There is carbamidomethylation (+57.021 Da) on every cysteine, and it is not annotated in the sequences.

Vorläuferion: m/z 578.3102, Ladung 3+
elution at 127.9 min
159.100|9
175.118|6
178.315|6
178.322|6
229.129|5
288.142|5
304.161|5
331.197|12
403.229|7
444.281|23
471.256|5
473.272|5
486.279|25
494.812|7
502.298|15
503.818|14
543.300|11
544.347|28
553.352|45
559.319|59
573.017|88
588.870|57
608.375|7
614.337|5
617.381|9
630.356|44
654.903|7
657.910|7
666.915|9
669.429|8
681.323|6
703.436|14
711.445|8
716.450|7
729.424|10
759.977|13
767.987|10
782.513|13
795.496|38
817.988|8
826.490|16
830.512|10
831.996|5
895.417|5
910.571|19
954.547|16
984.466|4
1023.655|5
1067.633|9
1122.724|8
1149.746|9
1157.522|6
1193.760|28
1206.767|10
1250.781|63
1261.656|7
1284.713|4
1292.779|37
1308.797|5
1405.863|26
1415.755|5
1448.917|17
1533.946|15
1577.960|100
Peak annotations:
- y6+, 681.32
- y8+, 895.42
- z12+, 1261.66
- c4+, 473.27
- c12+, 1284.71
- c13+, 1415.76
Suggested sequence: LNDLGVIIDVSQMSTK (confidence 90%)
Monoisotopic mass: 1731.9077 Da
Mass error: +0.6 ppm
Share of listed intensity explained: 3%
Bonds covered: 5 of 15
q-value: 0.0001
Measured neutral mass: 1731.909 Da
Probably mixed in: EALLKPLQLVAGVVER, charge 3, m/z 579.02; its peaks: y1+ 175.12, y2+ 304.16, y3+ 403.23, y4+ 502.30, y5+ 559.32, y6+ 630.36, y7+ 729.42, y12+ 1308.80

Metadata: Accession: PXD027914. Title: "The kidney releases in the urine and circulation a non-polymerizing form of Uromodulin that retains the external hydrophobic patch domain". Conditions of this sample: organism: Homo sapiens; method: Orbitrap Fusion Lumos, trypsin digest, EThcD. The digestion used trypsin. Frag. method: EThcD.